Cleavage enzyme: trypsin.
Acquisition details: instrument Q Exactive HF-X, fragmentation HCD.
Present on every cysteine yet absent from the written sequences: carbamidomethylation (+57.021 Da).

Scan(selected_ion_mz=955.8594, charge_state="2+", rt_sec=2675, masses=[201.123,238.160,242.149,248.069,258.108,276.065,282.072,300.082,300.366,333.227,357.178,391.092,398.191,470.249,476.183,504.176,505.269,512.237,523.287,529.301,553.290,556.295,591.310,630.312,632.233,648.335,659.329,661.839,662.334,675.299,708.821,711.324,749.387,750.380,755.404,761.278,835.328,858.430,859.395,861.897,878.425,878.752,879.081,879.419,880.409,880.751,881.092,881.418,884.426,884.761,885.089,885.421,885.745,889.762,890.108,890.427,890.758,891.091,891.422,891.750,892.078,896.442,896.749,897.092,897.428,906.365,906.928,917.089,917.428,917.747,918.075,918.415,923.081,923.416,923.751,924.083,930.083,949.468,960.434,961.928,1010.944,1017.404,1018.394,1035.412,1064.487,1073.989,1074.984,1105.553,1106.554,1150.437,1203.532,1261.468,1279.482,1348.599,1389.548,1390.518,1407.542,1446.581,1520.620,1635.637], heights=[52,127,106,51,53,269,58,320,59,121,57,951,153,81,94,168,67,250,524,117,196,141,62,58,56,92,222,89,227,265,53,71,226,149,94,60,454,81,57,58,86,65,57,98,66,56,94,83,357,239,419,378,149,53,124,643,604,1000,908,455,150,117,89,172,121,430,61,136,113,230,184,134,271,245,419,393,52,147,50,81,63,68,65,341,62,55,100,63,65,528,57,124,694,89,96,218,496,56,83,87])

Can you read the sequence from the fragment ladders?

A neutral mass of 1909.704 Da follows from the precursor at m/z 955.8594 with charge 2+.

y series, reading in from the C-terminus, initial value water plus a proton (19.018):
y? 238.160: +219.142 = unidentified residues
y? 398.191: +160.031 = C(+57.02)
y? 512.237: +114.046 = N
y? 675.299: +163.062 = Y
y? 835.328: +160.029 = C(+57.02)
y? 906.365: +71.037 = A
y? 1035.412: +129.047 = E
y? 1150.437: +115.025 = D
y? 1279.482: +129.045 = E
y? 1407.542: +128.060 = Q
y? 1520.620: +113.078 = L/I
y? 1635.637: +115.017 = D
Gap from the last y ion to MH+: 275.07 = tentatively C(+57.02) + D, or M(+15.99) + Q, order unknown

Here is the b series, read from the N-terminus and starting from a proton (1.007):
b2 276.065: +275.058 = tentatively C(+57.02) + D, order unknown
b3 391.092: +115.027 = D
b4 504.176: +113.084 = L/I
b5 632.233: +128.057 = Q
b6 761.278: +129.045 = E

Combined: [gap 275.058]DLQEDEACYNC[gap 219.142]. These steps give only the mass of each gap. L is written for L/I.

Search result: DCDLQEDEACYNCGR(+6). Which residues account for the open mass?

275.058 = DC(cam) (calculated 275.058)
219.142 = GR(+6) (calculated 219.143)
The whole peptide comes to 1909.697 Da, against 1909.704 measured.

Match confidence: confident, 99%
Assignments:
b3: 391.092
y10: 1279.482
y9: 1150.437
y11: 1407.542
y6: 835.328
y7: 906.365
y8: 1035.412
b2: 276.065
y5: 675.299
y4: 512.237
y11-NH3: 1390.518
b4: 504.176
y3: 398.191
y2: 238.160
y10-H2O: 1261.468
a4: 476.183
y13: 1635.637
y12: 1520.620
y8-H2O: 1017.404
b6: 761.278
int. DLQ: 357.178
b5: 632.233
a2: 248.069